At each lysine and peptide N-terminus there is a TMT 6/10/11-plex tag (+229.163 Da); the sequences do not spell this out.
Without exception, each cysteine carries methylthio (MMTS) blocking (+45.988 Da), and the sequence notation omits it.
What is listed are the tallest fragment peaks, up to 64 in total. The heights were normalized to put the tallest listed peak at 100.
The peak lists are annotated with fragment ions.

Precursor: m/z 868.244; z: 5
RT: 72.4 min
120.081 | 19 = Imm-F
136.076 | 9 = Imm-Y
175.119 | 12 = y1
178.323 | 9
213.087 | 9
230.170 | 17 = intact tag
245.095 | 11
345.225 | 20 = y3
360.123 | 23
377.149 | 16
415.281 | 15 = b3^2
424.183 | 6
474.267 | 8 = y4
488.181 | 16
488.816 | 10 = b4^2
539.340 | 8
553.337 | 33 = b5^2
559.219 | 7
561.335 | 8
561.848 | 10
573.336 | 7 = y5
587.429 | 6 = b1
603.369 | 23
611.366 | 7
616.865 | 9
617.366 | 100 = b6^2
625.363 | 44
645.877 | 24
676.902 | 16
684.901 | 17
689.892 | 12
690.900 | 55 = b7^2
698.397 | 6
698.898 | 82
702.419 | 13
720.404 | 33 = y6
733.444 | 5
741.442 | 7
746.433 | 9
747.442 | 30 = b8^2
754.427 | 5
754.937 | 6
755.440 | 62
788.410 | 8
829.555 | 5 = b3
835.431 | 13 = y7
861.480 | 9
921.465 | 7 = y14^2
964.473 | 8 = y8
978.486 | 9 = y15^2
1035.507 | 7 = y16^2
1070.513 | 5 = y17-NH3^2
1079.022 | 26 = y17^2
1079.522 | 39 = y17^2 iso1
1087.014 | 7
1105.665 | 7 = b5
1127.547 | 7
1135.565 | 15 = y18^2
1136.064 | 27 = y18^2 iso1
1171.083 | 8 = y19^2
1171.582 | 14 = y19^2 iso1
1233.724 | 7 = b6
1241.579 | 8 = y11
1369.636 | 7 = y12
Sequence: KIEFEQFLPMM[Oxidation]QAISNNKDQGGYEDFVEGLR (confidence 0.60); KIEFEQFLPM[Oxidation]MQAISNNKDQGGYEDFVEGLR (confidence 0.30)
Protein: Myosin light chain 1/3, skeletal muscle isoform (Myl1, P05977)
Observed mass: 4336.184 Da

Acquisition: The specimen is from Mus musculus. Sample details: strain: C57BL/6J; material: quadriceps muscle; extract: TiO2 phosphopeptide enrichment (acetyl-lysine flow-through); sex: male; mixed groups: young, aged, aged + Corylin, pooled reference. Proteolysis: trypsin. Measurements were performed with Orbitrap Fusion Lumos as the instrument.